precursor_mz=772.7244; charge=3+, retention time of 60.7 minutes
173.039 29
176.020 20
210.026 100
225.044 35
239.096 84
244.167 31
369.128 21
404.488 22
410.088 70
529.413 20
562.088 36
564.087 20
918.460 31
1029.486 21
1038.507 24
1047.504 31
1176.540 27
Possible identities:
1. IKEEQEKAALEETTQTDQPK (0.60)
Measured neutral mass: 2315.151 Da
Peak identities:
244.167,y2
918.460,y8
1047.504,y9
1176.540,y10
1029.486,y9-H2O

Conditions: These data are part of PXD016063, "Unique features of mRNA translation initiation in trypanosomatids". Species in the dataset: Leishmania tarentolae and Trypanosoma cruzi strain CL Brener. Digestion: trypsin. Which instrument? Q Exactive.